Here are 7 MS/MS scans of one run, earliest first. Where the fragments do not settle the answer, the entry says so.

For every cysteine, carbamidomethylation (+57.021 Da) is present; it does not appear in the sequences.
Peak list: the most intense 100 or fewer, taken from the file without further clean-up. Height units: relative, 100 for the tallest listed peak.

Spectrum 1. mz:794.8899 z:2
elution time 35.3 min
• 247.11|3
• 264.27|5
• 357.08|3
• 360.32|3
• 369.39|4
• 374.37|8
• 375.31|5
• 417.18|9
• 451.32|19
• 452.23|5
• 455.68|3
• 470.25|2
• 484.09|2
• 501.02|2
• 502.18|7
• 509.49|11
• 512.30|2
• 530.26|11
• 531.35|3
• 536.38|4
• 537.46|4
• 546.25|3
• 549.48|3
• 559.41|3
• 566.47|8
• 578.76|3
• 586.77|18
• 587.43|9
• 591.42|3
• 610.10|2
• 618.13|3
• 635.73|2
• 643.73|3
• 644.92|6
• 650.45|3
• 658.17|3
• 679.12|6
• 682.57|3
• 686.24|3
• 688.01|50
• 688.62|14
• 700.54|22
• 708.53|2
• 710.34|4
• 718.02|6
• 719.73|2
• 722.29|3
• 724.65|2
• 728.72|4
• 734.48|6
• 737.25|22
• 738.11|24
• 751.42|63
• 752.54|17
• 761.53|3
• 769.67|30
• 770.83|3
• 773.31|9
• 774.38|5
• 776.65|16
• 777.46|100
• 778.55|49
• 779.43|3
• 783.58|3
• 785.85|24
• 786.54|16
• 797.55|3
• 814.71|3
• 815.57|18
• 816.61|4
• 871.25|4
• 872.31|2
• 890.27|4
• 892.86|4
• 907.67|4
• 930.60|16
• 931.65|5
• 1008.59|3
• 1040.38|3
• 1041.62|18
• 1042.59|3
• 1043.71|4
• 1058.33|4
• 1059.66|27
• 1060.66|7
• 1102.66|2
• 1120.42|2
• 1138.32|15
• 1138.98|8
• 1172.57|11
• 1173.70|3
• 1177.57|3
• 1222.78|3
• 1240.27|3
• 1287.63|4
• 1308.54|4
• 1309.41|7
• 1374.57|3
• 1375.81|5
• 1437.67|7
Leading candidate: DVSDIEDDK(+6)DGIQK(+6)
Probability: 0.99
Precursor mass error: -0.9 ppm
Backbone bonds with an ion: 10 of 13
Protein: Hexokinase-2 (Hk2, O08528)
Species: Mus musculus
Order not fixed by the main ion series: D1-V2, G11-I12, Q13-K14
Identified fragments: 264.27 y2-NH3, 417.18 b4, 451.32 y4, 452.23 y4 isotope, 502.18 a5, 512.30 b5-H2O, 530.26 b5, 531.35 b5 isotope, 566.47 y5, 586.77 y10 2+, 688.01 y12 2+, 700.54 y6, 785.85 prec-H2O 2+, 797.55 y7-H2O, 815.57 y7, 816.61 y7 isotope, 930.60 y8, 931.65 y8 isotope, 1041.62 y9-H2O, 1059.66 y9, 1060.66 y9 isotope, 1120.42 b10-H2O, 1138.32 b10, 1172.57 y10, 1173.70 y10 isotope, 1177.57 b11-H2O, 1287.63 y11, 1308.54 b12, 1374.57 y12

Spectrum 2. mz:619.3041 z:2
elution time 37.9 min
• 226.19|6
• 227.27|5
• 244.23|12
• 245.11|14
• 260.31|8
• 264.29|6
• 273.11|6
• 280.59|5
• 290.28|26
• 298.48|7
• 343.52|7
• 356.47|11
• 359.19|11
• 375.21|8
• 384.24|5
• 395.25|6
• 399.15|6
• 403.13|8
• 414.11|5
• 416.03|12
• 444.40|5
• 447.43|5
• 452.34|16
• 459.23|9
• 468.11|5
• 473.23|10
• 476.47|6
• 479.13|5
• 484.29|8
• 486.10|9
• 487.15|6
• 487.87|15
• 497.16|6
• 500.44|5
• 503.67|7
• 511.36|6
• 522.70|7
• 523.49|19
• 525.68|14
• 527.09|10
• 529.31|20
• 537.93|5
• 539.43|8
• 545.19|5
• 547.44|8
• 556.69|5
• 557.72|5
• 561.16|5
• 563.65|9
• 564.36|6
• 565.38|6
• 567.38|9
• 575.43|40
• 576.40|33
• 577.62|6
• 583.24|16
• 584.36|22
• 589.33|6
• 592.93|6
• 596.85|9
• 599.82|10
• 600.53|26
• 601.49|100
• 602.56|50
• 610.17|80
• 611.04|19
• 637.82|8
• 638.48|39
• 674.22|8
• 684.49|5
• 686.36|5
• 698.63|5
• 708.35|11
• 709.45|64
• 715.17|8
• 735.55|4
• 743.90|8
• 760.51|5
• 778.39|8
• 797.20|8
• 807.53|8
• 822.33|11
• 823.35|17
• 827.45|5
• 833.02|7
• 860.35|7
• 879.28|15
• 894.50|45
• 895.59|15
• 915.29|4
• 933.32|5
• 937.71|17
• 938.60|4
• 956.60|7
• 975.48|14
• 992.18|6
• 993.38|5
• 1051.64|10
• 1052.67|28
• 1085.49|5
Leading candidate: ANDDLADAGLEK(+6)
Probability: 0.99
Precursor mass error: +0.6 ppm
Backbone bonds with an ion: 10 of 11
Order not fixed by the main ion series: A1-N2
Identified fragments: 264.29 y2-H2O, 395.25 y3, 399.15 b4-NH3, 416.03 b4, 452.34 y4, 511.36 b5-H2O, 523.49 y5, 527.09 y10 2+, 529.31 b5, 600.53 b6, 610.17 prec-H2O 2+, 638.48 y6, 709.45 y7, 937.71 y9, 956.60 b10, 1052.67 y10, 1085.49 b11

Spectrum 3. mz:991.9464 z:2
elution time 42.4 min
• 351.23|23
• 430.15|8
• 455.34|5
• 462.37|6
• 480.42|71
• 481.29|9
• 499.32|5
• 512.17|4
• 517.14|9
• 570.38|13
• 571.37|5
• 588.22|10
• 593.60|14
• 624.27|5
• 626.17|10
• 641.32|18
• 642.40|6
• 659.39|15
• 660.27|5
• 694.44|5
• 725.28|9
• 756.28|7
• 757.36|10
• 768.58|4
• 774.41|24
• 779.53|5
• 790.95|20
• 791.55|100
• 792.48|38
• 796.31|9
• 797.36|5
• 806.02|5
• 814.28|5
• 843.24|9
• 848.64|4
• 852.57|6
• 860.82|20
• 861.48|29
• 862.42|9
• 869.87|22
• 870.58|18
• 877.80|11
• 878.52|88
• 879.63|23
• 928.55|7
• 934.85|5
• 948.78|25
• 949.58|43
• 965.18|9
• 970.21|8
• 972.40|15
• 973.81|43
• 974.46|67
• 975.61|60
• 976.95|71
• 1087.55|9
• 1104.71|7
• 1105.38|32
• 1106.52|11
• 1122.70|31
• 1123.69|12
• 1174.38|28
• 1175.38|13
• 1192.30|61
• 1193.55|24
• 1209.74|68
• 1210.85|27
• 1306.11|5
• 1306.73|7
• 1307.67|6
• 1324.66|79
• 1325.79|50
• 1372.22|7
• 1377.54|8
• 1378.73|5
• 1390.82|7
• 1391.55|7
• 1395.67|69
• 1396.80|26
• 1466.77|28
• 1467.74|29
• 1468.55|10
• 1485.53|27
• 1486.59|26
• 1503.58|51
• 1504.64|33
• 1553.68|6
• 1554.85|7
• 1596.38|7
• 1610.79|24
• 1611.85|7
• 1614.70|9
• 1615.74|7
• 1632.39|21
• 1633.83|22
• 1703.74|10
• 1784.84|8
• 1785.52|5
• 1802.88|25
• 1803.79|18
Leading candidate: DEQGSAADSEDSPTIEAVR(+6)
Probability: 0.99
Precursor mass error: -1.3 ppm
Backbone bonds with an ion: 16 of 18
Protein: Delta-aminolevulinic acid dehydratase (Alad, P10518)
Species: Mus musculus
Order not fixed by the main ion series: D1-E2, E10-D11
Identified fragments: 351.23 y3, 430.15 b4, 462.37 y4-H2O, 480.42 y4, 481.29 y4 isotope, 499.32 b5-H2O, 517.14 b5, 570.38 b6-H2O, 588.22 b6, 593.60 y5, 641.32 b7-H2O, 659.39 b7, 660.27 b7 isotope, 694.44 y6, 756.28 b8-H2O, 757.36 b8-NH3, 768.58 y15-H2O 2+, 774.41 b8, 791.55 y7, 792.48 y7 isotope, 806.02 y16 2+, 843.24 b9-H2O, 861.48 b9 or y8-NH3, 869.87 y17 2+, 878.52 y8, 879.63 y8 isotope, 972.40 b10-H2O, 1087.55 b11-H2O, 1104.71 y10-H2O, 1105.38 b11, 1106.52 b11 isotope, 1122.70 y10, 1123.69 y10 isotope, 1174.38 b12-H2O, 1175.38 b12-H2O isotope, 1192.30 b12, 1209.74 y11, 1210.85 y11 isotope, 1306.73 y12-H2O, 1324.66 y12, 1325.79 y12 isotope, 1395.67 y13, 1396.80 y13 isotope, 1466.77 y14, 1467.74 y14 isotope, 1485.53 b15-H2O, 1503.58 b15, 1504.64 b15 isotope, 1553.68 y15, 1610.79 y16, 1611.85 y16 isotope, 1614.70 b16-H2O, 1703.74 b17, 1784.84 b18-H2O, 1802.88 b18, 1803.79 b18 isotope

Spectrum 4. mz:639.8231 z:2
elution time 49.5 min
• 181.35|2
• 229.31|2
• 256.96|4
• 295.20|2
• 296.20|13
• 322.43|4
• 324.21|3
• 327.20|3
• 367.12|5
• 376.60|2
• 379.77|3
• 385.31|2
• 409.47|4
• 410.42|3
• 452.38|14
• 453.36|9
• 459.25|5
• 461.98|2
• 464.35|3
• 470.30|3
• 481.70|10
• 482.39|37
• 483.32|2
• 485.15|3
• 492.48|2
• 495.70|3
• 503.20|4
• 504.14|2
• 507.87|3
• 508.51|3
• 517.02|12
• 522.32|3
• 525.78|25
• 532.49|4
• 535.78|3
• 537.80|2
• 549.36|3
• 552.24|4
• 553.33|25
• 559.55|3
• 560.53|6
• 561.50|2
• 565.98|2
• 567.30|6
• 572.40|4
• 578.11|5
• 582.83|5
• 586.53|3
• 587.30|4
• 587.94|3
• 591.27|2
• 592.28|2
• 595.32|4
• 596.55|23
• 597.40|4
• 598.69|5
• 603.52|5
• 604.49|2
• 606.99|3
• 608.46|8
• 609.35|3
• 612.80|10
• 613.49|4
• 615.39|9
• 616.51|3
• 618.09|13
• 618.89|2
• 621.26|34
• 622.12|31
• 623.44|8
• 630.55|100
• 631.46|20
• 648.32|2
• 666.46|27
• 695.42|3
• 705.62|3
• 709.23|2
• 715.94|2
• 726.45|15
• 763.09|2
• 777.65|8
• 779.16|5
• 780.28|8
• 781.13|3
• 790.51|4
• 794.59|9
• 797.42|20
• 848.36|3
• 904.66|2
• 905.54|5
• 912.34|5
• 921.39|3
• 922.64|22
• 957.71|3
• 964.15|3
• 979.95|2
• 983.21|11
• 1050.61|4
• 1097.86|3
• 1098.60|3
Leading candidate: DLQQQLADADR(+6)
Probability: 0.99
Precursor mass error: +0.7 ppm
Backbone bonds with an ion: 9 of 10
Protein: Uveal autoantigen with coiled-coil domains and ankyrin repeats (Uaca, Q8CGB3)
Species: Mus musculus
Order not fixed by the main ion series: D1-L2
Identified fragments: 181.35 y1, 229.31 b2, 296.20 y2, 367.12 y3, 482.39 y4, 483.32 y4 isotope, 485.15 b4, 517.02 y9-H2O 2+, 525.78 y9 2+, 553.33 y5, 595.32 b5-H2O, 613.49 b5, 630.55 prec-H2O 2+, 666.46 y6, 726.45 b6, 794.59 y7, 797.42 b7, 905.54 y8-NH3, 922.64 y8, 1050.61 y9, 1098.60 b10

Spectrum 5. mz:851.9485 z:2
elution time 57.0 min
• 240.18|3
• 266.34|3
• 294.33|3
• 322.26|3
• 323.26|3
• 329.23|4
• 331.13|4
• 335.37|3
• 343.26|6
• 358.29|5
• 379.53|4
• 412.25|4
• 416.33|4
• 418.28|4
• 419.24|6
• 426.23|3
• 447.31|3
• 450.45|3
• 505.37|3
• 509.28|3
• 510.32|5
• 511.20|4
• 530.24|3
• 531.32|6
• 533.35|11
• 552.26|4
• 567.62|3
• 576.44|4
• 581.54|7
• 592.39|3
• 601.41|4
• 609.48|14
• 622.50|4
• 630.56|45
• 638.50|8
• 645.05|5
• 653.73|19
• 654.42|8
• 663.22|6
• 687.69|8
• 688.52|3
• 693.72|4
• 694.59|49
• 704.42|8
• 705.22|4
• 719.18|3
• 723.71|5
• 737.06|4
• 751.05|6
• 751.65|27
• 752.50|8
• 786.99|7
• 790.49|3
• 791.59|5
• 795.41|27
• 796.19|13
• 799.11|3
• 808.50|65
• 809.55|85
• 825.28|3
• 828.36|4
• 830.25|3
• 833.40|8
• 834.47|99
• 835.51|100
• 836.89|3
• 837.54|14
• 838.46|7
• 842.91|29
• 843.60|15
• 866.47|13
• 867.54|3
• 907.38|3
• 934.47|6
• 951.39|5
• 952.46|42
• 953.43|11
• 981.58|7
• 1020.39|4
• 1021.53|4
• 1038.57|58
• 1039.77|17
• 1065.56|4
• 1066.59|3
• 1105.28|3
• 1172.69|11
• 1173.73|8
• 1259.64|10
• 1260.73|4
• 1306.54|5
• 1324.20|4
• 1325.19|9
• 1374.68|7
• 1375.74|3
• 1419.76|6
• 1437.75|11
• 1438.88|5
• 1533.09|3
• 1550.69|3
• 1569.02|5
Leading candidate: not identified

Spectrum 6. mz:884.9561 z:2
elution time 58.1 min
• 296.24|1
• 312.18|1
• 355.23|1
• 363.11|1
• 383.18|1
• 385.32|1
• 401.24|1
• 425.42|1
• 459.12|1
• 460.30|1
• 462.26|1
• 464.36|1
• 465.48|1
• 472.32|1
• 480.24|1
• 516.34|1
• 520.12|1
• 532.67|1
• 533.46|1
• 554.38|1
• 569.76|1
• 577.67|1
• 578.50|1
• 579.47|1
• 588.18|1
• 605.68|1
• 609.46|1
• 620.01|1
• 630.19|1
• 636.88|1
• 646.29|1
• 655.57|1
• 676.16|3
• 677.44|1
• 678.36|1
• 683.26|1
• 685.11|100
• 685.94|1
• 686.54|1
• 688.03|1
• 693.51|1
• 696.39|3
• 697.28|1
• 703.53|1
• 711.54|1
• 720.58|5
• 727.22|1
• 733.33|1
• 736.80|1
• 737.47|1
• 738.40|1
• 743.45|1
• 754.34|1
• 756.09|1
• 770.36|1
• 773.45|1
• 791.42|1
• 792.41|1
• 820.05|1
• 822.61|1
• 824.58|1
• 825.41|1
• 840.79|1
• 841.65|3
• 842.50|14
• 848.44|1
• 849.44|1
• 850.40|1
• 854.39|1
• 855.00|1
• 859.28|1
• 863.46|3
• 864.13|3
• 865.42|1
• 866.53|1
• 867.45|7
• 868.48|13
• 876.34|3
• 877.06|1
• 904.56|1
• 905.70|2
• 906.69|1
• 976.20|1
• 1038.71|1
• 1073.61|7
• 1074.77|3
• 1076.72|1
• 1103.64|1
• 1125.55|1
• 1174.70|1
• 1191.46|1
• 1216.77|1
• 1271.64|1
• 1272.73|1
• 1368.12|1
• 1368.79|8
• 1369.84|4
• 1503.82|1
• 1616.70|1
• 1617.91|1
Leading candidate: EEAAPPTPAPDDLAQLK(+6)
Probability: 0.90
Precursor mass error: -0.6 ppm
Backbone bonds with an ion: 3 of 16
Protein: Protein LYRIC (Mtdh, Q80WJ7)
Species: Mus musculus
Order not fixed by the main ion series: E1-A3, P5-T7, P8-K17
Identified fragments: 685.11 y13 2+, 696.39 b7, 697.28 b7 isotope, 720.58 y14 2+, 1073.61 y10, 1074.77 y10 isotope, 1368.79 y13, 1369.84 y13 isotope

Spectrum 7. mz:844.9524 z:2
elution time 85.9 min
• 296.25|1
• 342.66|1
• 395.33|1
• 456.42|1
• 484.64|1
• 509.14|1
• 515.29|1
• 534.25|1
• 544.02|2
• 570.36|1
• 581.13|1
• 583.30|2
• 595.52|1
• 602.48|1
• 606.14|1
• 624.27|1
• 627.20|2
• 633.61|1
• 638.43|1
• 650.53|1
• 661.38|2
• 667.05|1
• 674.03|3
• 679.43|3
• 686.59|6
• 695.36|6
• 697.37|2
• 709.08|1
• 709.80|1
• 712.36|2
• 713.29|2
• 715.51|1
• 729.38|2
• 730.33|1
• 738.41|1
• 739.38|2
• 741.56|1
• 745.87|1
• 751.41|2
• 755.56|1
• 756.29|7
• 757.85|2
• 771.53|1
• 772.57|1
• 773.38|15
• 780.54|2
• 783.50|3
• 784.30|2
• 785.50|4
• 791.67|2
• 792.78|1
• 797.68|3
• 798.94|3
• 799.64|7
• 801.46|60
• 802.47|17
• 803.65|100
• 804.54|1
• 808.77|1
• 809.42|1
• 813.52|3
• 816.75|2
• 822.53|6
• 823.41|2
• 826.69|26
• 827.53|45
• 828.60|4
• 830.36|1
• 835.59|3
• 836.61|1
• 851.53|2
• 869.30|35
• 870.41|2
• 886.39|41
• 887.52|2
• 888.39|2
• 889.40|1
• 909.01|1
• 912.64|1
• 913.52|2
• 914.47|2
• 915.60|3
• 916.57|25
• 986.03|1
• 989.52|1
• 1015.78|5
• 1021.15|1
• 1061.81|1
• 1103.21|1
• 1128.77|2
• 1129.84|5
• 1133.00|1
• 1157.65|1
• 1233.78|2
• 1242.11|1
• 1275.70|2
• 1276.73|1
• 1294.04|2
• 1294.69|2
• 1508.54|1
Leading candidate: DMEALNVLPPDVLTR(+6)
Probability: 0.70
Identified fragments: 756.29 b7-NH3, 773.38 b7, 785.50 y7-H2O, 803.65 y7, 804.54 y7 isotope, 886.39 b8, 887.52 b8 isotope, 916.57 y8, 1015.78 y9, 1129.84 y10, 1294.69 b12

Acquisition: Species: Mus musculus. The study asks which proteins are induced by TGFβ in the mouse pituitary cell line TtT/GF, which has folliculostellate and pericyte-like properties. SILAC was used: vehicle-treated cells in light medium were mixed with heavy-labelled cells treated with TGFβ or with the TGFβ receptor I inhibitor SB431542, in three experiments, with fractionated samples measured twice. Experimental condition: strain: TtT/GF; material: cultured cells; silac mix: vehicle (light) and SB431542 TGFβ receptor I inhibitor (heavy); fraction: fraction 1. Digestion was done with trypsin. The measurements were made on LTQ Orbitrap. The fragment scans are low resolution (about ±0.5 m/z).